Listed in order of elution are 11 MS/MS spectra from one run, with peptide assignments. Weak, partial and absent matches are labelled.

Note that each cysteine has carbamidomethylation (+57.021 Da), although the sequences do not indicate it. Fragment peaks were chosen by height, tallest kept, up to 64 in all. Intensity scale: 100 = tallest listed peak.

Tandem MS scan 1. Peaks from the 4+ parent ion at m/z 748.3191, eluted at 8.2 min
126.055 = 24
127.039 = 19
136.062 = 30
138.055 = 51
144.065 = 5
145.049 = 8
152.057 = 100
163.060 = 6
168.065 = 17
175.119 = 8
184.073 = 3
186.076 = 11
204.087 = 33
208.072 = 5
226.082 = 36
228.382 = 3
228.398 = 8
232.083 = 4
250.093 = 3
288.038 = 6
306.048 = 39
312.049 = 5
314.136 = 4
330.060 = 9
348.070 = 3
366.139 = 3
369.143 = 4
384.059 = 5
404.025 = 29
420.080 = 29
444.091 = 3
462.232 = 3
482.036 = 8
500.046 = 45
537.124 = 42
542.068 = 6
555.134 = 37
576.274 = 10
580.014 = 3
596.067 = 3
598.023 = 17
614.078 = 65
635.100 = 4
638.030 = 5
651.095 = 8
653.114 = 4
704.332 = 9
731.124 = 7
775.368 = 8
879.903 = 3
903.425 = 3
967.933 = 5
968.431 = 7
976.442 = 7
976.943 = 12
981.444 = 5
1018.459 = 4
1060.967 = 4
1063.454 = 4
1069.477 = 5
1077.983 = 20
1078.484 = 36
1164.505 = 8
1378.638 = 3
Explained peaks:
138.055  ox HexNAc fragment
144.065  ox HexNAc fragment
168.065  ox HexNAc-2H2O
175.119  y1
186.076  ox HexNAc-H2O
204.087  ox HexNAc
314.136  b3-H2O
366.139  ox HexHexNAc
462.232  y4
576.274  y5
704.332  y6
775.368  y7
903.425  y8
976.442  Y0²⁺
976.943  Y0²⁺+i
1063.454  y9
1077.983  Y1²⁺
1078.484  Y1²⁺+i
1164.505  y10
1378.638  y12
Assignment: GHHNQTITCQAQNTADR plus an N-glycan near 1038 Da; its composition is open
Confidence: 90%

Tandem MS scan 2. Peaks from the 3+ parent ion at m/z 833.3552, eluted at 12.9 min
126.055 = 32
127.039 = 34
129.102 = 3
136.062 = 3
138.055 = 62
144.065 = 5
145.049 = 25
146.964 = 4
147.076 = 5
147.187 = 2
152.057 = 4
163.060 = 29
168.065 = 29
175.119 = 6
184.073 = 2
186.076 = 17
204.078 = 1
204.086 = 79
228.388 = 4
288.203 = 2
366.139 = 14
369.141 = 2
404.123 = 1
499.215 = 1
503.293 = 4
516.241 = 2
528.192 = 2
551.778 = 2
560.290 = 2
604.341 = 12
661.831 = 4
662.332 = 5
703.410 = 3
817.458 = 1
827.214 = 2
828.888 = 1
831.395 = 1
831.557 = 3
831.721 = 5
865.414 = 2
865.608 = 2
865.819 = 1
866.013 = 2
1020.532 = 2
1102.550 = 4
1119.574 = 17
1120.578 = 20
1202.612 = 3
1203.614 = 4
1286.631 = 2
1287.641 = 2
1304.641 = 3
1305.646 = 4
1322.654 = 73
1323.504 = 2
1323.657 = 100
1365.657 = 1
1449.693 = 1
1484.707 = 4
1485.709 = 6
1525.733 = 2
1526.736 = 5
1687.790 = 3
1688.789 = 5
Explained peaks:
138.055  ox HexNAc fragment
144.065  ox HexNAc fragment
147.076  a2
168.065  ox HexNAc-2H2O
175.119  y1
186.076  ox HexNAc-H2O
204.086  ox HexNAc
288.203  y2
366.139  ox HexHexNAc
499.215  b5-NH3
503.293  y4
516.241  b5
528.192  ox Hex2HexNAc
560.290  Y0²⁺
604.341  y5
661.831  Y1²⁺
662.332  Y1²⁺+i
703.410  y6
817.458  y7
1119.574  Y0
1120.578  Y0+i
1322.654  Y1
1323.657  Y1+i
1525.733  Y2
1687.790  Y3
Assignment: SSQN[Glycan:HexNAc2Hex6]VTSQLR
Confidence: 90%
Theoretical neutral mass: 2497.0437 Da | Matched intensity: 69% | Backbone bonds with an ion: 6 of 9 | Source protein: GPI transamidase component PIG-T (LOC126911522, A0A2H1VA38)

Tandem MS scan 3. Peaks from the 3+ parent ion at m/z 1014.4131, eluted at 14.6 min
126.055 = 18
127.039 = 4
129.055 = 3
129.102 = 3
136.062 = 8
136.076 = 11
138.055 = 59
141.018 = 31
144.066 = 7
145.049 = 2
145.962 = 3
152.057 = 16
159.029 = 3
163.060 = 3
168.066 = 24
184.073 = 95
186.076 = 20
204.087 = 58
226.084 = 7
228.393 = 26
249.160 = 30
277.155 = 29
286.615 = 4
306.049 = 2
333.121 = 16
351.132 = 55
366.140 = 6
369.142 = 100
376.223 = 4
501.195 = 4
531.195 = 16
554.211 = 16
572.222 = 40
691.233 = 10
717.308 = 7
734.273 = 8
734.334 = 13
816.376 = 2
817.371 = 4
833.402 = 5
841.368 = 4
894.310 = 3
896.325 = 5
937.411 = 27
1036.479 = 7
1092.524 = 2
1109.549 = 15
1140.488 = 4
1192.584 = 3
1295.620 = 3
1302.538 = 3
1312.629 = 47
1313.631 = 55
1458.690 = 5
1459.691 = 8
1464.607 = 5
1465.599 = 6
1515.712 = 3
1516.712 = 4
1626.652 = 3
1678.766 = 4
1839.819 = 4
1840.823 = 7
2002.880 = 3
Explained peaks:
129.102  y1-H2O
136.076  immonium Y
138.055  ox HexNAc fragment
144.066  ox HexNAc fragment
168.066  ox HexNAc-2H2O
186.076  ox HexNAc-H2O
204.087  ox HexNAc
249.160  a2
277.155  b2
366.140  ox HexHexNAc
376.223  b3
501.195  PSSND internal
717.308  y7-NH3
734.334  y7
816.376  y8-NH3
833.402  y8
1109.549  Y0
1312.629  Y1
1313.631  Y1+i
1458.690  Y1+Fuc
1459.691  Y1+Fuc+i
1515.712  Y2
1516.712  Y2+i
1839.819  Y4
1840.823  Y4+i
Assignment: YIVPSSN[Glycan:HexNAc4Hex6Fuc1]DSK selected as M+1
Confidence: 90%
Theoretical neutral mass: 3039.2324 Da | Matched intensity: 43% | Backbone bonds with an ion: 2 of 9 | Source protein: Osteopetrosis-associated transmembrane protein 1 (LOC118281314, A0A9R0ET00)

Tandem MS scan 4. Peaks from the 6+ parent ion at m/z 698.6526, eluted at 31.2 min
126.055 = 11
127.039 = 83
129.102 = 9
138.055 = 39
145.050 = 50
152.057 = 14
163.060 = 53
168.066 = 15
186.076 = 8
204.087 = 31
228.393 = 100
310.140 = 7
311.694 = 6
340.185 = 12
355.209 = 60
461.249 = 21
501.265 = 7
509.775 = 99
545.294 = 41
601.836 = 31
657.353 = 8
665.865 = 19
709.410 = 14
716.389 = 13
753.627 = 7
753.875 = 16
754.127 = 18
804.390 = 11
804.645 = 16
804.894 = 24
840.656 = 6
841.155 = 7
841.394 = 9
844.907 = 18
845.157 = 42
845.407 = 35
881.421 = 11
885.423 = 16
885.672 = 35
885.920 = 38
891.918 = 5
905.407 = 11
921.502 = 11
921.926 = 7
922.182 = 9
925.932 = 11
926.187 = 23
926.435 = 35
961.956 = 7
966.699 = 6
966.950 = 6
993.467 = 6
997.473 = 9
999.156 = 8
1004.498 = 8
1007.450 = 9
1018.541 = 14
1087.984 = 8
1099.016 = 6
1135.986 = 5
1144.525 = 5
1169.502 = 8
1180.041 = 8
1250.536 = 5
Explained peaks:
138.055  ox HexNAc fragment
168.066  ox HexNAc-2H2O
186.076  ox HexNAc-H2O
204.087  ox HexNAc
310.140  PPD internal
311.694  y5²⁺
340.185  y9³⁺
355.209  y6²⁺
461.249  y8²⁺
501.265  y9-NH3²⁺
509.775  y9²⁺
545.294  y10²⁺
601.836  y11²⁺
657.353  y12-NH3²⁺
665.865  y12²⁺
709.410  y6
716.389  y13²⁺
753.627  Y1⁴⁺
753.875  Y1⁴⁺+i
754.127  Y1⁴⁺+2i
804.390  Y2⁴⁺
804.645  Y2⁴⁺+i
804.894  Y2⁴⁺+2i
844.907  Y3⁴⁺
845.157  Y3⁴⁺+i
845.407  Y3⁴⁺+2i
885.423  Y4⁴⁺
885.672  Y4⁴⁺+i
885.920  Y4⁴⁺+2i
925.932  Y5⁴⁺
926.187  Y5⁴⁺+i
926.435  Y5⁴⁺+2i
1004.498  Y1³⁺
1018.541  y9
Assignment: RRGEEN[Glycan:HexNAc2Hex6]VTFCQTQLAPPDSPPRPR
Confidence: 90%
Theoretical neutral mass: 4185.8642 Da | Matched intensity: 62% | Backbone bonds with an ion: 8 of 23

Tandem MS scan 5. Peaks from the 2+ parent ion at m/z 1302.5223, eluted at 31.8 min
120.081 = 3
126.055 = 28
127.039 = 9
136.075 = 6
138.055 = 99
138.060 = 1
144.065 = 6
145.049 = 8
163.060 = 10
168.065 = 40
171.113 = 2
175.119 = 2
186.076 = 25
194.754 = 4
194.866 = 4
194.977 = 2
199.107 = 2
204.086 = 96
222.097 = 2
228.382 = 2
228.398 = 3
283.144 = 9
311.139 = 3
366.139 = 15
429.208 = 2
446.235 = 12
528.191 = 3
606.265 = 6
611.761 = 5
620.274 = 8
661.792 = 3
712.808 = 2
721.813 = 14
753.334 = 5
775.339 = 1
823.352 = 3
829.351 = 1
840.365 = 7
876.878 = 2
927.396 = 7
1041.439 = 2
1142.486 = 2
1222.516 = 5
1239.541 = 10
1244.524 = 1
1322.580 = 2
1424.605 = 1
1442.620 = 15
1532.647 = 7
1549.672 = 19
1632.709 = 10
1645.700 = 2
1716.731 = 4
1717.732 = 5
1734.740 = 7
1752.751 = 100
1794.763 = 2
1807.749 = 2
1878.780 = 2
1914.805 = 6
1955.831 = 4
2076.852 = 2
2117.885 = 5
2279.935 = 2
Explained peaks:
120.081  immonium F
136.075  immonium Y
138.055  ox HexNAc fragment
144.065  ox HexNAc fragment
168.065  ox HexNAc-2H2O
171.113  PT-CO internal
175.119  y1
186.076  ox HexNAc-H2O
199.107  PT internal
204.086  ox HexNAc
283.144  a2
311.139  b2
366.139  ox HexHexNAc
429.208  y4-NH3
446.235  y4
528.191  ox Hex2HexNAc
606.265  y5
611.761  y11-NH3²⁺
620.274  y11²⁺
753.334  y6
775.339  Y0²⁺
840.365  y7
876.878  Y1²⁺
927.396  y8
1041.439  y9
1142.486  y10
1222.516  y11-NH3
1239.541  y11
1549.672  Y0
1752.751  Y1
1955.831  Y2
2117.885  Y3
2279.935  Y4
Assignment: YFPTN[Glycan:HexNAc2Hex4]SSFCPSSR
Confidence: 90%
Theoretical neutral mass: 2603.0368 Da | Matched intensity: 76% | Backbone bonds with an ion: 9 of 12

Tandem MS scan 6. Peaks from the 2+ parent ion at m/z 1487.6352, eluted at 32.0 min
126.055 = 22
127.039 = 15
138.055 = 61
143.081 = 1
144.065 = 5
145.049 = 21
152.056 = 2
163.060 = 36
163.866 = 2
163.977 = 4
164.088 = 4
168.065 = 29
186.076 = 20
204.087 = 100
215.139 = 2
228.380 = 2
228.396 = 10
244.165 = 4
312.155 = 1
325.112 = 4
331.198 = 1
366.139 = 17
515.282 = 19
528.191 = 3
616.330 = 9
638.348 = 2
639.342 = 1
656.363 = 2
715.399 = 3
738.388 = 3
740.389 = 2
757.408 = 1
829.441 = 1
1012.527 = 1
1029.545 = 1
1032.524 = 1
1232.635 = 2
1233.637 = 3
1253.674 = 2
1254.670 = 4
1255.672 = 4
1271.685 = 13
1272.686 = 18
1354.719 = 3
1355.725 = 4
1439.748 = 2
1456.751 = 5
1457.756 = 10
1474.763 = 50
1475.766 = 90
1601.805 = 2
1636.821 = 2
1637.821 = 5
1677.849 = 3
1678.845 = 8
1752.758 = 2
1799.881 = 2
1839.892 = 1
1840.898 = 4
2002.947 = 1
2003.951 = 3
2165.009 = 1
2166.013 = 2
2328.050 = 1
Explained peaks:
138.055  ox HexNAc fragment
144.065  ox HexNAc fragment
168.065  ox HexNAc-2H2O
186.076  ox HexNAc-H2O
204.087  ox HexNAc
215.139  a2
244.165  y2
312.155  b3-H2O
331.198  y3
366.139  ox HexHexNAc
515.282  y5
528.191  ox Hex2HexNAc
616.330  y6
638.348  b6-H2O
656.363  b6
715.399  y7
740.389  b7-NH3
757.408  b7
829.441  y8
1012.527  y10-NH3
1271.685  Y0
1272.686  Y0+i
1474.763  Y1
1677.849  Y2
1839.892  Y3
Assignment: EISLN[Glycan:HexNAc2Hex8]VTPSSPK
Confidence: 90%
Theoretical neutral mass: 2973.2582 Da | Matched intensity: 56% | Backbone bonds with an ion: 6 of 11

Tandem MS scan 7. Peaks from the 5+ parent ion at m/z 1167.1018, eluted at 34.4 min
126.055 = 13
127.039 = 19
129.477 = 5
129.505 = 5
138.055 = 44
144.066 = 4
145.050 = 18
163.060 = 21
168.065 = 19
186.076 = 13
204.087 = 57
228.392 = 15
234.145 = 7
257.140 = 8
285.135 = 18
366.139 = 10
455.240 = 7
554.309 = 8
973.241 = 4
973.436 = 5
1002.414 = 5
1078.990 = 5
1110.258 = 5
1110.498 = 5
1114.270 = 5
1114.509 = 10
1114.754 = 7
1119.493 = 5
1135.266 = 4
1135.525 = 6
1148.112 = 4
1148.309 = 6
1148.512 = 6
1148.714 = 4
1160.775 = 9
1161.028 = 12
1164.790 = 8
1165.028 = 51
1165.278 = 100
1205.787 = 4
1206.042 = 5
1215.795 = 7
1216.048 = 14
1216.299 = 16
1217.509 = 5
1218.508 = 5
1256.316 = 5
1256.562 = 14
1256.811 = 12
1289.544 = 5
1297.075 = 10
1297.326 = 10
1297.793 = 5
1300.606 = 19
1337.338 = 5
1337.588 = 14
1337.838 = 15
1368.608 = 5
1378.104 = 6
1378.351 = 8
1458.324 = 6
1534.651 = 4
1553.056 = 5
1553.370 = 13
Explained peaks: none made
Assignment: no confident match

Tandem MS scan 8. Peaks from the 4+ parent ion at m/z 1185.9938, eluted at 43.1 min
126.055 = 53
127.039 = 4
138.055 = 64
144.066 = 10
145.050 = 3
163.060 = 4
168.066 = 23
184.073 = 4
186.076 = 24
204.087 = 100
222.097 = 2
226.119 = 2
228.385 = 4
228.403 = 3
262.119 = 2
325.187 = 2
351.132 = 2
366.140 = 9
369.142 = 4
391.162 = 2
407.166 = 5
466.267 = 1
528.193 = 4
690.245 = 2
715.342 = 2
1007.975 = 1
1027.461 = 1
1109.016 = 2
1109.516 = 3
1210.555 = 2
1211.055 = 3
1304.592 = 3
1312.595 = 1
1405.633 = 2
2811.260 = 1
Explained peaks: none made
Assignment: unassigned

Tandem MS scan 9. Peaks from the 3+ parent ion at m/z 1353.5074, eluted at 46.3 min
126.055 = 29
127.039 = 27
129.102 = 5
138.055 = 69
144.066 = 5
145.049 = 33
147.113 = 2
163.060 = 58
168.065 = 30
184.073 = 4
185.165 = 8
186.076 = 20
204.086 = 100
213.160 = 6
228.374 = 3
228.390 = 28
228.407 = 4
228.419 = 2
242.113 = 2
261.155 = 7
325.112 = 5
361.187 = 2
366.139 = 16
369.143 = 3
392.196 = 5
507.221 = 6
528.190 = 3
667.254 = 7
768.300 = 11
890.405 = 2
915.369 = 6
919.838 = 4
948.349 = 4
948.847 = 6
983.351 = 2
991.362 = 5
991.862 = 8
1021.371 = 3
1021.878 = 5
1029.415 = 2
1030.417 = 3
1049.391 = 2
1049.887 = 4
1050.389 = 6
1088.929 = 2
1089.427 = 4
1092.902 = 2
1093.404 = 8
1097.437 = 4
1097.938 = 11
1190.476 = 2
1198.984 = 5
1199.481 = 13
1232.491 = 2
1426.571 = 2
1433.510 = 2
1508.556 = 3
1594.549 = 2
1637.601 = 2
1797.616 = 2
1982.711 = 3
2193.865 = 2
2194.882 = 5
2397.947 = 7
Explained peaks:
129.102  y1-H2O
138.055  ox HexNAc fragment
144.066  ox HexNAc fragment
147.113  y1
168.065  ox HexNAc-2H2O
185.165  a2
186.076  ox HexNAc-H2O
204.086  ox HexNAc
213.160  b2
242.113  SGP internal
261.155  y2
366.139  ox HexHexNAc
392.196  y3
507.221  y4
528.190  ox Hex2HexNAc
667.254  y5
768.300  y6
890.405  b8
915.369  y7
991.362  y16²⁺
991.862  y16²⁺+i
1029.415  y8
1097.437  Y0²⁺
1198.984  Y1²⁺
1199.481  Y1²⁺+i
1426.571  b12
1433.510  y11
2193.865  Y0
2194.882  Y0+i
Assignment: VISGPFCECDN[Glycan:HexNAc2Hex9]FTCDMNK
Confidence: 90%
Theoretical neutral mass: 4057.4977 Da | Matched intensity: 56% | Backbone bonds with an ion: 11 of 17

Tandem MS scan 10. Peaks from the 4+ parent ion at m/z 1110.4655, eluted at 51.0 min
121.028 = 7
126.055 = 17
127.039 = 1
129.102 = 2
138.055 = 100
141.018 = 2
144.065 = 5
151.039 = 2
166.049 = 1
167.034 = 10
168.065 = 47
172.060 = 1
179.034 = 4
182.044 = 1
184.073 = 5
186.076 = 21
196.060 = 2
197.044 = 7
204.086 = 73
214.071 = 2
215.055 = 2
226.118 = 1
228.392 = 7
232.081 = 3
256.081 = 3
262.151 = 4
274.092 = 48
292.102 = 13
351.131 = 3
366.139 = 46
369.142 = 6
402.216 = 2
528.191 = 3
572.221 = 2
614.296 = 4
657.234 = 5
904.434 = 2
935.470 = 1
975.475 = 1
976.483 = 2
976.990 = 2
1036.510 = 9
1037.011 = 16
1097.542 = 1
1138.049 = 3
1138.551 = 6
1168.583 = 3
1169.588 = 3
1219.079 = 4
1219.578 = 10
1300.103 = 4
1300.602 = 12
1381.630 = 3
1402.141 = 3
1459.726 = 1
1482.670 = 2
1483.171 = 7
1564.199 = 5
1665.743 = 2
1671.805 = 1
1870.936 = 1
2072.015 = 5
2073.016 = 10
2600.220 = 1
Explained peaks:
138.055  ox HexNAc fragment
144.065  ox HexNAc fragment
168.065  ox HexNAc-2H2O
186.076  ox HexNAc-H2O
204.086  ox HexNAc
262.151  y2
274.092  ox NeuAc-H2O
292.102  ox NeuAc
366.139  ox HexHexNAc
402.216  b3
528.191  ox Hex2HexNAc
614.296  b5
657.234  ox HexHexNAcNeuAc
1036.510  Y1²⁺
1037.011  Y1²⁺+i
1097.542  b9
1138.049  Y2²⁺
1138.551  Y2²⁺+i
1168.583  b10
1169.588  b10+i
1219.079  Y3²⁺
1219.578  Y3²⁺+i
1300.103  Y4²⁺
2072.015  Y1
2073.016  Y1+i
Assignment: KLCPDCPLLAPLN[Glycan:HexNAc5Hex6NeuAc2]DSR
Confidence: 90%
Theoretical neutral mass: 4437.8331 Da | Matched intensity: 76% | Backbone bonds with an ion: 5 of 15 | Source protein: Alpha-2-HS-glycoprotein (AHSG, P12763)

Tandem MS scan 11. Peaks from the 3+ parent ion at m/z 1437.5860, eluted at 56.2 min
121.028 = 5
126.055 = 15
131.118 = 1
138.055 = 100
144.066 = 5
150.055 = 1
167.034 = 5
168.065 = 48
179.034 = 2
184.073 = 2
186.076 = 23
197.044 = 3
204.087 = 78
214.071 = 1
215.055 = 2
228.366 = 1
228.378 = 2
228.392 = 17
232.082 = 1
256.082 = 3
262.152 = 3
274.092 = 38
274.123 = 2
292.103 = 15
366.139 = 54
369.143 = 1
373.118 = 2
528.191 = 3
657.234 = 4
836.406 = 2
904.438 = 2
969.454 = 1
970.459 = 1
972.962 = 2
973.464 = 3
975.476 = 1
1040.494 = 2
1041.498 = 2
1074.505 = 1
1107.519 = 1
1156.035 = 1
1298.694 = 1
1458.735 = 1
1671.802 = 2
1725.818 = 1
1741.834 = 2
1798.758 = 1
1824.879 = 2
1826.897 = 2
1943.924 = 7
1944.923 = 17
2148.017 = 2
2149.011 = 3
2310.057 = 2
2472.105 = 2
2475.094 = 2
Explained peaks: none made
Assignment: not identified

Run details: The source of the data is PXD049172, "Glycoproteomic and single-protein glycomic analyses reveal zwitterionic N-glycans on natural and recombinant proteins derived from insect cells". The study's record names Spodoptera frugiperda and Trichoplusia ni. The sample: strain: Sf9; material: whole cell lysate; medium: IPL-41 medium without additives; time: 4 days; extract: tryptic glycopeptides, IP-HILIC enriched; fraction: IP-HILIC fraction 37. Digestion enzyme: trypsin. MS/MS acquired on Orbitrap Exploris 480.